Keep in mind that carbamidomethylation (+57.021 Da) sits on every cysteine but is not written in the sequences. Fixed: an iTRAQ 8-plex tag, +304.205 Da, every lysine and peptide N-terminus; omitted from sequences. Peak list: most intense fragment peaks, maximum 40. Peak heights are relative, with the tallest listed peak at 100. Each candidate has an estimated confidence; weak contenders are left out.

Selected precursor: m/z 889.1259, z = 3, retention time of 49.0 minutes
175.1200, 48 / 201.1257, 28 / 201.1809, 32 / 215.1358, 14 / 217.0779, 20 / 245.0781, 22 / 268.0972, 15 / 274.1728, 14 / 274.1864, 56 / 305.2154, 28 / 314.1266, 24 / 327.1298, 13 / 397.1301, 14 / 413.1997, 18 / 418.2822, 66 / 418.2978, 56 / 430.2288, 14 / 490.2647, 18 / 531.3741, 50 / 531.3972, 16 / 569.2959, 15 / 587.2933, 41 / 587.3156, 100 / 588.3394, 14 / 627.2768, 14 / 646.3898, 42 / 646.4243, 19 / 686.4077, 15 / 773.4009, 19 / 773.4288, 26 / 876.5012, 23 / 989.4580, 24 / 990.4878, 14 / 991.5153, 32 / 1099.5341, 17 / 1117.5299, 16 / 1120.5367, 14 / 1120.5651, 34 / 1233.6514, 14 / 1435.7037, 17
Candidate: LLDTEDELSDIQTDSVPSEVR
How sure: 99%
Runners-up: none
Modified residues: only the fixed ones; Chemical formula: C105[13C]7H185N28[15N]O45; Theoretical neutral mass: 2664.3285 Da; Precursor error: +10.3 ppm; Precursor neutral mass: 2664.356 Da
Peak labels:
175.1200, 48 (y1) / 201.1257, 28 (internal-LS) / 201.1809, 32 (unknown) / 215.1358, 14 (unknown) / 217.0779, 20 (unknown) / 245.0781, 22 (internal-ED) / 268.0972, 15 (unknown) / 274.1728, 14 (unknown) / 274.1864, 56 (y2) / 305.2154, 28 (intact tag) / 314.1266, 24 (unknown) / 327.1298, 13 (unknown) / 397.1301, 14 (unknown) / 413.1997, 18 (unknown) / 418.2822, 66 (unknown) / 418.2978, 56 (b1) / 430.2288, 14 (unknown) / 490.2647, 18 (y4) / 531.3741, 50 (b2) / 531.3972, 16 (unknown) / 569.2959, 15 (y5-H2O) / 587.2933, 41 (unknown) / 587.3156, 100 (y5) / 588.3394, 14 (unknown) / 627.2768, 14 (unknown) / 646.3898, 42 (unknown) / 646.4243, 19 (unknown) / 686.4077, 15 (unknown) / 773.4009, 19 (y14++) / 773.4288, 26 (y7) / 876.5012, 23 (b5) / 989.4580, 24 (unknown) / 990.4878, 14 (unknown) / 991.5153, 32 (b6) / 1099.5341, 17 (y10-H2O) / 1117.5299, 16 (y10) / 1120.5367, 14 (unknown) / 1120.5651, 34 (b7) / 1233.6514, 14 (b8) / 1435.7037, 17 (b10)

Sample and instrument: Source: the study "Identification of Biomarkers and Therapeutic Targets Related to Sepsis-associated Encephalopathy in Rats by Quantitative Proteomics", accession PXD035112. Organism(s): Rattus norvegicus. Sample details: strain: Sprague-Dawley; material: whole brain tissue; time: 24 h after surgery; mixed groups: cecal ligation and puncture sepsis and sham surgery. Digestion of the proteins employed trypsin. Run on TripleTOF 5600.